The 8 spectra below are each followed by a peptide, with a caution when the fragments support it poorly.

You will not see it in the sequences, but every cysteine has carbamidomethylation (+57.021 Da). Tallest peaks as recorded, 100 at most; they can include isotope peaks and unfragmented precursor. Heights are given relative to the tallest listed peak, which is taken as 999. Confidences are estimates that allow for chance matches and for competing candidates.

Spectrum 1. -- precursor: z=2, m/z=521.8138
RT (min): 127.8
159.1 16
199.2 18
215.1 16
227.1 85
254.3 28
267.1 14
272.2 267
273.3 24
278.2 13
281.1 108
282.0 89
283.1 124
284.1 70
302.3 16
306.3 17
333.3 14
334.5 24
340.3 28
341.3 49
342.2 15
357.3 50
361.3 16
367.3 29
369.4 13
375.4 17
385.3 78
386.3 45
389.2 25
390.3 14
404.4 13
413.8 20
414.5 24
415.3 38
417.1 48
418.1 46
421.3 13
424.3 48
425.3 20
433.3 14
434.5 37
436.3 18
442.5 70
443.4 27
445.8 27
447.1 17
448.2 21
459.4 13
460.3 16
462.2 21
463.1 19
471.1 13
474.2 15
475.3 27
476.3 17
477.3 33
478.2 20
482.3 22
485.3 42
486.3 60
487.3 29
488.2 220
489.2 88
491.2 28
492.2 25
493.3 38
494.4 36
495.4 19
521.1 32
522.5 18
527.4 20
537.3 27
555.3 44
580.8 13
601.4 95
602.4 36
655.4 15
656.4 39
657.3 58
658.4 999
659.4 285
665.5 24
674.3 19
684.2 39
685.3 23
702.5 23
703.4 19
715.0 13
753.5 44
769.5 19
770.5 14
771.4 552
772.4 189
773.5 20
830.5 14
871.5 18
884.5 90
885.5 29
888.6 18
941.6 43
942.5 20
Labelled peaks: 341.3 -> y2 +WK[Label:13C(6)15N(2)], 488.2 -> y3 +F, 601.4 -> y4 +I, 658.4 -> y5 +G, 771.4 -> y6 +L, 884.5 -> y7 +L, 941.6 -> y8 +G, 272.2 -> b3 +TGL, 385.3 -> b4 +L, 555.3 -> b6 +GI, 702.5 -> b7 +F, 753.5 -> y6-H2O, 367.3 -> b4-H2O, 424.3 -> b5-H2O, 537.3 -> b6-H2O, 357.3 -> a4, 489.2 -> y3 13C, 602.4 -> y4 13C, 659.4 -> y5 13C, 772.4 -> y6 13C, 885.5 -> y7 13C, 942.5 -> y8 13C
Peptide: TGLLGIFWK[Label:13C(6)15N(2)]
Confidence in the match: near certain
Calculated monoisotopic mass: 1041.6103 Da; Precursor mass error: +2.7 ppm; Share of listed intensity explained: 60%; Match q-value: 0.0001; Measured neutral mass: 1041.613 Da

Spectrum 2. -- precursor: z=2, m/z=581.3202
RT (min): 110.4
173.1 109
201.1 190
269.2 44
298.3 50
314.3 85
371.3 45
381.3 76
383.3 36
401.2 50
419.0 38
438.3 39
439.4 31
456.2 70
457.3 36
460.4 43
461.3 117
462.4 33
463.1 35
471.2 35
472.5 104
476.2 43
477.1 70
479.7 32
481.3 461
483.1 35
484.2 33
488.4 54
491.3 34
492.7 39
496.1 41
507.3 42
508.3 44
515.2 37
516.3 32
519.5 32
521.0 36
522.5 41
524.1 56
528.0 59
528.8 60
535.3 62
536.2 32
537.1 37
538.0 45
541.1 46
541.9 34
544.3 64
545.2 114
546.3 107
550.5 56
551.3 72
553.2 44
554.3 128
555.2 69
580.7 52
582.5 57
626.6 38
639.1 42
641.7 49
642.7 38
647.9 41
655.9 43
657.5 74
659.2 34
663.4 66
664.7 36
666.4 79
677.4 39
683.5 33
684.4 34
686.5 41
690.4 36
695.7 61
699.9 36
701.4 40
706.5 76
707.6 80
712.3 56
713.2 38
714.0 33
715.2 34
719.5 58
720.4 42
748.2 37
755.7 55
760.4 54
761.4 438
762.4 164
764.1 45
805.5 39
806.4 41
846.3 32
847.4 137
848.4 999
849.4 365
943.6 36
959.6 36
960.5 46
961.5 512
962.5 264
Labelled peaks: 461.3 -> y3 +YLR[Label:13C(6)15N(4)], 761.4 -> y5 +WN, 848.4 -> y6 +S, 961.5 -> y7 +I, 481.3 -> y7++, 201.1 -> b2 +SL, 314.3 -> b3 +I, 401.2 -> b4 +S, 701.4 -> b6 +WN, 472.5 -> y7-H2O++, 847.4 -> b7-NH3, 959.6 -> b8-H2O, 960.5 -> b8-NH3, 173.1 -> a2, 462.4 -> y3 13C, 762.4 -> y5 13C, 849.4 -> y6 13C, 962.5 -> y7 13C
Peptide: SLISWNYLR[Label:13C(6)15N(4)]
Confidence in the match: near certain
Calculated monoisotopic mass: 1160.6218 Da; Precursor mass error: +3.5 ppm; Share of listed intensity explained: 51%; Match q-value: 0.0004; Measured neutral mass: 1160.626 Da

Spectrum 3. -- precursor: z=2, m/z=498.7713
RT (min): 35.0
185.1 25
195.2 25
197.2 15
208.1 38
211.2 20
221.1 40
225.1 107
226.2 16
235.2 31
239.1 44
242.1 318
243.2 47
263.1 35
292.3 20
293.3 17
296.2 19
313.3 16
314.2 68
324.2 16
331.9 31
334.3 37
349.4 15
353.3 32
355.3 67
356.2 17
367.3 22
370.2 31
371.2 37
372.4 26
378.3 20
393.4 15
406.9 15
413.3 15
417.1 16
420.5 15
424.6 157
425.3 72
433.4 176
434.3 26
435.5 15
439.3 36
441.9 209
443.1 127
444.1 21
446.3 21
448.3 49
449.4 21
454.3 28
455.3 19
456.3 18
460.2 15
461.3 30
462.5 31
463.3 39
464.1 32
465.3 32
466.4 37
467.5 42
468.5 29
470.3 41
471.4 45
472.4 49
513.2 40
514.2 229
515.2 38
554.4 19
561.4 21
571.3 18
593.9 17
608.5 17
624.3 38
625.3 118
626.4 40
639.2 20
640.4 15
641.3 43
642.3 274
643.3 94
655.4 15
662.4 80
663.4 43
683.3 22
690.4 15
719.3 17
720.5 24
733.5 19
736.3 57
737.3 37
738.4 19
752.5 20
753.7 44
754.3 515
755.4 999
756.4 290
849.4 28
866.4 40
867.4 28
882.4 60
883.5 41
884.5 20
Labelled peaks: 185.1 -> y1 +R[Label:13C(6)15N(4)], 314.2 -> y2 +E, 514.2 -> y4 +AE, 642.3 -> y5 +Q, 755.4 -> y6 +L, 242.1 -> b2 +LQ, 355.3 -> b3 +L, 683.3 -> b6 +QAE, 624.3 -> y5-H2O, 625.3 -> y5-NH3, 866.4 -> y7-NH3, 433.4 -> y7-H2O++, 225.1 -> b2-NH3, 465.3 -> b4-H2O, 356.2 -> b3 13C, 515.2 -> y4 13C, 626.4 -> y5-NH3 13C, 643.3 -> y5 13C, 756.4 -> y6 13C, 867.4 -> y7-NH3 13C
Peptide: LQLQAEER[Label:13C(6)15N(4)]
Confidence in the match: near certain
Calculated monoisotopic mass: 995.5275 Da; Precursor mass error: +0.5 ppm; Share of listed intensity explained: 49%; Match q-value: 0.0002; Measured neutral mass: 995.528 Da

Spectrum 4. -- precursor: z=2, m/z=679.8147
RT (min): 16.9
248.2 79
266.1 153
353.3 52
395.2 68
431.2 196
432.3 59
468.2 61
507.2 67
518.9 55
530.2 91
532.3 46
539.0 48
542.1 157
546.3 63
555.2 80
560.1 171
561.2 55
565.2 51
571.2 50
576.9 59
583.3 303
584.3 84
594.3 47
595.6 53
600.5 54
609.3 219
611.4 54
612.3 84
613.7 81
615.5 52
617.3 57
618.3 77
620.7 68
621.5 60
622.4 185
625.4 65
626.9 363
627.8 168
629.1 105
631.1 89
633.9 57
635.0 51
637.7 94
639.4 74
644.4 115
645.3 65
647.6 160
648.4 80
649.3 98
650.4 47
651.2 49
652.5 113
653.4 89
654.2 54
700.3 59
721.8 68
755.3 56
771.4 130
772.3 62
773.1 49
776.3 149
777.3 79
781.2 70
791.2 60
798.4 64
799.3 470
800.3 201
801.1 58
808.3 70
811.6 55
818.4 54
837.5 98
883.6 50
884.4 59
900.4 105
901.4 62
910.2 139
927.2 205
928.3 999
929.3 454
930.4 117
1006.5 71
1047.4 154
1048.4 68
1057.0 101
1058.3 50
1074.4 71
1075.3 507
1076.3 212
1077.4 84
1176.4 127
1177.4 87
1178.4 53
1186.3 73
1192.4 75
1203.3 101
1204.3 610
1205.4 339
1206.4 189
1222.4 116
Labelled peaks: 431.2 -> y3 +FEK[Label:13C(6)15N(2)], 560.1 -> y4 +E, 776.3 -> y6 +SE, 1006.5 -> y8 +TE, 1192.4 -> y10 +GE, 583.3 -> b5, 799.3 -> b7 +SE, 928.3 -> b8 +E, 1075.3 -> b9 +F, 1204.3 -> b10 +E, 266.1 -> y2-H2O, 565.2 -> b5-H2O, 781.2 -> b7-H2O, 910.2 -> b8-H2O, 555.2 -> a5, 432.3 -> y3 13C, 561.2 -> y4 13C, 584.3 -> b5 13C, 777.3 -> y6 13C, 800.3 -> b7 13C, 929.3 -> b8 13C, 1076.3 -> b9 13C, 1205.4 -> b10 13C
Peptide: R[Label:13C(6)15N(4)]GETESEEFEK[Label:13C(6)15N(2)]
Confidence in the match: near certain
Calculated monoisotopic mass: 1357.6117 Da; Precursor mass error: +2.3 ppm; Share of listed intensity explained: 45%; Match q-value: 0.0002; Measured neutral mass: 1357.615 Da

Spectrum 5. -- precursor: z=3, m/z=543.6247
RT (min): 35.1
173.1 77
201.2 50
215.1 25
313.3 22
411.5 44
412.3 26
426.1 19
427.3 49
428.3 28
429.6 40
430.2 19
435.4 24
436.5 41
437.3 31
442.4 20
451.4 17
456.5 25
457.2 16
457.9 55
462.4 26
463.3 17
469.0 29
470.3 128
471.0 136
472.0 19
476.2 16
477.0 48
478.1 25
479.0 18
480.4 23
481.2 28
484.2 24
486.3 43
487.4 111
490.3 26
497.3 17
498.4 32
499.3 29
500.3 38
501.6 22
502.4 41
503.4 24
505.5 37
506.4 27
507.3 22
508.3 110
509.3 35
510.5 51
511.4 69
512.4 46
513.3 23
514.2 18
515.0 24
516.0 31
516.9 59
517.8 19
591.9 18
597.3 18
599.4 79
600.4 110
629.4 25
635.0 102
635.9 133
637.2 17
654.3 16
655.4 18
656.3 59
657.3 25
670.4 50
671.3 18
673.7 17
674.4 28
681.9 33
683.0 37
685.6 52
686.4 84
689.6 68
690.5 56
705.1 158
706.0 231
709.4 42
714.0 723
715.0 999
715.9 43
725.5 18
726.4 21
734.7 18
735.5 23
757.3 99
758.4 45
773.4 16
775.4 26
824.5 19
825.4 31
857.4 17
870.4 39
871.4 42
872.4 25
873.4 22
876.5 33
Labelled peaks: none
Peptide: unknown
Measured neutral mass: 1627.852 Da

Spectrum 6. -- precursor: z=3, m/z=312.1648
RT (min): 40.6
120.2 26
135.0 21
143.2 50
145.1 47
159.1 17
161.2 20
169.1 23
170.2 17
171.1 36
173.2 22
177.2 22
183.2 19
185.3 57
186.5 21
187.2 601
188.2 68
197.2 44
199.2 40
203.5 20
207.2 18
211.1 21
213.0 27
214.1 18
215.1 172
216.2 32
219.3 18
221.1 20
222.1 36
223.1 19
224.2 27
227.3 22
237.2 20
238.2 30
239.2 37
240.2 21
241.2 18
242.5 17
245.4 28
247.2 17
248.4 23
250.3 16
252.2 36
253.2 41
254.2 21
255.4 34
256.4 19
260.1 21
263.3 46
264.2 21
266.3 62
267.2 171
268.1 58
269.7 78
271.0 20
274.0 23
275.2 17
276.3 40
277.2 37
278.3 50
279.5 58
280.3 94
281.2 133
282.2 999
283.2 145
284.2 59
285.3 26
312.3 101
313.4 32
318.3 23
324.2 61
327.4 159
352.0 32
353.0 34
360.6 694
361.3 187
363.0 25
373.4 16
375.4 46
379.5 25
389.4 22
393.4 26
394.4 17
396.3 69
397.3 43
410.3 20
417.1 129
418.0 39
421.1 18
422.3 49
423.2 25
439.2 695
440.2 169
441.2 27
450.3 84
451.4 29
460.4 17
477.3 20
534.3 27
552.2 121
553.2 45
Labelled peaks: 185.3 -> y1 +R[Label:13C(6)15N(4)], 282.2 -> y2 +P, 534.3 -> y4 +HD, 360.6 -> y5++ +W, 417.1 -> y6++ +L, 215.1 -> b2 +TL, 327.4 -> b5++ +WHD, 187.2 -> a2
Peptide: TLWHDPR[Label:13C(6)15N(4)]
Confidence in the match: near certain
Calculated monoisotopic mass: 933.4696 Da; Precursor mass error: +3.2 ppm; Share of listed intensity explained: 39%; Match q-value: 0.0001; Measured neutral mass: 933.473 Da

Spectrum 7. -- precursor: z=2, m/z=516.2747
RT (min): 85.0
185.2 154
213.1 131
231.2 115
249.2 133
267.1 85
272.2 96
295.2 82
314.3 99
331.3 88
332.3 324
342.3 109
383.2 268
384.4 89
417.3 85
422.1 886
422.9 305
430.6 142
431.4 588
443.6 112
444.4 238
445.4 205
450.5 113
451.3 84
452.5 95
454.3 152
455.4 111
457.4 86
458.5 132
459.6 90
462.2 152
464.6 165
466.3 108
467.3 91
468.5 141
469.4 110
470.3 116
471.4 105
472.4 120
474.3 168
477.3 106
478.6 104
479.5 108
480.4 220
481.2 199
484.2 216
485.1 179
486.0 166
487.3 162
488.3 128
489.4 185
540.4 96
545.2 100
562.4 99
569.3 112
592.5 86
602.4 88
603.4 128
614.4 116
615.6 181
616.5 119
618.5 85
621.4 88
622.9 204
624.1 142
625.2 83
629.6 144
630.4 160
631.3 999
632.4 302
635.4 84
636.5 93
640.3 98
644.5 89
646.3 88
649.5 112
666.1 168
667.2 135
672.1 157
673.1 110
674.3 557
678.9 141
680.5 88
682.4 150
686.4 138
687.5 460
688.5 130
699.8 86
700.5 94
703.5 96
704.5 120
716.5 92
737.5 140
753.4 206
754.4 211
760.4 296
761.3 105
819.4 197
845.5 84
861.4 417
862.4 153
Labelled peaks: 185.2 -> y1 +R[Label:13C(6)15N(4)], 332.3 -> y2 +F, 631.3 -> y5 +EGL, 760.4 -> y6 +E, 861.4 -> y7 +T, 431.4 -> y7++, 272.2 -> b3 +GLT, 569.3 -> b6-H2O, 632.4 -> y5 13C, 761.3 -> y6 13C, 862.4 -> y7 13C
Peptide: GLTEEGLFR[Label:13C(6)15N(4)]
Confidence in the match: near certain
Calculated monoisotopic mass: 1030.5323 Da; Precursor mass error: +2.5 ppm; Share of listed intensity explained: 21%; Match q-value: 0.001; Measured neutral mass: 1030.535 Da

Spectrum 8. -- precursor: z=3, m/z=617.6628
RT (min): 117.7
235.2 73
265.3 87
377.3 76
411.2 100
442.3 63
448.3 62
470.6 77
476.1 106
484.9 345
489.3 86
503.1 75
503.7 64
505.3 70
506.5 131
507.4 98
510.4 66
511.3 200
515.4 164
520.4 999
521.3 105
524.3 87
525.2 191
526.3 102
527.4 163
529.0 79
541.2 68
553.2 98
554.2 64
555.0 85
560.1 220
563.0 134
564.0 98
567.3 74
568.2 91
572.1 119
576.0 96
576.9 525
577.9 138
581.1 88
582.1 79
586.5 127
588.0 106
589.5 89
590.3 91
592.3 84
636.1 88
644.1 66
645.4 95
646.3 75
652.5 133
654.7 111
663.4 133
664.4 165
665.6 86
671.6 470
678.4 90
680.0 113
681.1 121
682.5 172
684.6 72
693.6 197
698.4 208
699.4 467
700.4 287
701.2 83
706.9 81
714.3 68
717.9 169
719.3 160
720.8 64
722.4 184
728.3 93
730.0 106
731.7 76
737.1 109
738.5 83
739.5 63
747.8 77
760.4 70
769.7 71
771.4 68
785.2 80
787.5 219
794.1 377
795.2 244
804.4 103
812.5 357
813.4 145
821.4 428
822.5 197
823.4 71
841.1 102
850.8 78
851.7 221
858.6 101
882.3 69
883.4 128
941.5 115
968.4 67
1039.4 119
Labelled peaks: 265.3 -> y2 +NK[Label:2H(4)], 525.2 -> y4 +FL, 699.4 -> y6 +SS, 812.5 -> y7 +L, 442.3 -> y8++ +A, 722.4 -> b7, 821.4 -> b8 +V, 411.2 -> b8++, 968.4 -> b9 +F, 484.9 -> b9++, 520.4 -> b10++ +A, 576.9 -> b11++ +L, 794.1 -> b15++, 235.2 -> b2-NH3, 813.4 -> y7 13C, 822.5 -> b8 13C
Peptide: NHQDVAGVFALSSFLNK[Label:2H(4)]
Confidence in the match: near certain
Calculated monoisotopic mass: 1849.9625 Da; Precursor mass error: +2.2 ppm; Share of listed intensity explained: 33%; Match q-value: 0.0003; Measured neutral mass: 1849.967 Da

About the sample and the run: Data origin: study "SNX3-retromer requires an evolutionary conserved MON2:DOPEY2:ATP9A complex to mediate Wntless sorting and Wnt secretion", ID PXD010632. The sample under study is from Homo sapiens. The study identifies interaction partners of the retromer-associated sorting nexin SNX3 in human cells to understand how SNX3-retromer sorts the Wnt chaperone Wntless. GFP, GFP-SNX3 and GFP-SNX12 expressing RPE-1 cells were SILAC-labelled, immunoisolated with GFP traps, pooled and analysed together in one multiplexed LC-MS/MS dataset. Sample details: strain: RPE-1; material: cell lysate; extract: GFP nanotrap immunoprecipitation; silac channels: GFP (light), GFP-SNX3 (medium), GFP-SNX12 (heavy). Proteolytic enzyme: trypsin. The measurements used LTQ Orbitrap Velos as the mass spectrometer and CID for fragmentation. Fragments were measured at unit resolution, so match them within 0.5 m/z.